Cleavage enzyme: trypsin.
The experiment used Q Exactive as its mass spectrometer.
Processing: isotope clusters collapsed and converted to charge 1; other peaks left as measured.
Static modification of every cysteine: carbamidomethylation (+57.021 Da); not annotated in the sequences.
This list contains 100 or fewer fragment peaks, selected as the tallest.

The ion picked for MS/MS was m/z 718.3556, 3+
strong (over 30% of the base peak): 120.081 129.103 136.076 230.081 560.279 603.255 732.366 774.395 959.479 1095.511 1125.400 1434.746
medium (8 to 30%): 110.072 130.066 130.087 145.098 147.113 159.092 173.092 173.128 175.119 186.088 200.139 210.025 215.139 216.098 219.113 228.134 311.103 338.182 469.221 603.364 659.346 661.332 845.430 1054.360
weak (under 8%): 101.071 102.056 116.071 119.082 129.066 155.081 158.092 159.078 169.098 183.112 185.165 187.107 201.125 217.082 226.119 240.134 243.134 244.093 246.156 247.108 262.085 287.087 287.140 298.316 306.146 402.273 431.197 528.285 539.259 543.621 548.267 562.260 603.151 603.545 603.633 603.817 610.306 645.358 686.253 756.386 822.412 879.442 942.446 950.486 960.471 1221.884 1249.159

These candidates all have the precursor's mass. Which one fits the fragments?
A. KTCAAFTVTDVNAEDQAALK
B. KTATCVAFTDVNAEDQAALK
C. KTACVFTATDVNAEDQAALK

B, which is KTATCVAFTDVNAEDQAALK. Number of matched b and y ions: 9 for A, 12 for B and 10 for C.

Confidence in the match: 98%
Peak identities:
147.113 → y1 +K
402.273 → y4 +AAL
645.358 → y6 +DQ
774.395 → y7 +E
845.430 → y8 +A
959.479 → y9 +N
562.260 → b5
661.332 → b6 +V
732.366 → b7 +A
879.442 → b8 +F
1095.511 → b10 +TD
548.267 → b10(2+)
129.103 → y1-18
130.087 → y1-17
756.386 → y7-18
942.446 → y9-17
539.259 → b10-18(2+)
101.071 → Imm-Q
102.056 → Imm-E
120.081 → Imm-F